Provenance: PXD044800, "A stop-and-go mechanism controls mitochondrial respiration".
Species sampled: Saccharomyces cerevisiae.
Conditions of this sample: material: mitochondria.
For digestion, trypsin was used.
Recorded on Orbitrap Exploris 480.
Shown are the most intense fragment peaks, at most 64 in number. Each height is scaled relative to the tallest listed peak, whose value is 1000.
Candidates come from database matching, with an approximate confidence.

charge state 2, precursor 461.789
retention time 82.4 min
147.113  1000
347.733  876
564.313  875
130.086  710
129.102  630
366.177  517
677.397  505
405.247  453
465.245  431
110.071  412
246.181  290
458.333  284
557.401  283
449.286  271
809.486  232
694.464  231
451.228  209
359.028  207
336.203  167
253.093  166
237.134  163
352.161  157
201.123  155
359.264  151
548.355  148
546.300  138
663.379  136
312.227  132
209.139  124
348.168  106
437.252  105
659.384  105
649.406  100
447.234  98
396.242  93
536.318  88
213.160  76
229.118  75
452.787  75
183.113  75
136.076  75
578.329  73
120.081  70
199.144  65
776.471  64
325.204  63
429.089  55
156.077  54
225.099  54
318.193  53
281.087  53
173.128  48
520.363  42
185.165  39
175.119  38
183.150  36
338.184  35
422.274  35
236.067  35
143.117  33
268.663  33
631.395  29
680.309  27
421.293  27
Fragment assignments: 147.113 y1 +K, 557.401 y5, 694.464 y6 +H, 347.733 y6(2+), 809.486 y7 +D, 405.247 y7(2+), 229.118 b2 +LD, 366.177 b3 +H, 663.379 b6 +ILA, 776.471 b7 +I, 129.102 y1-18, 130.086 y1-17, 396.242 y7-18(2+), 348.168 b3-18, 201.123 a2, 338.184 a3, 452.787 precursor-18(2+), 225.099 internal DH-28, 253.093 internal DH, 110.071 imm H
Ranking:
#1 LDHILAIK (prob. 95%)
Mods: none
Chemical formula: C43H75N11O11
Monoisotopic mass: 921.5648 Da
Bonds covered: 5 of 7
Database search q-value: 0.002
Protein's organism: Saccharomyces cerevisiae
Order taken from the database: I4-A6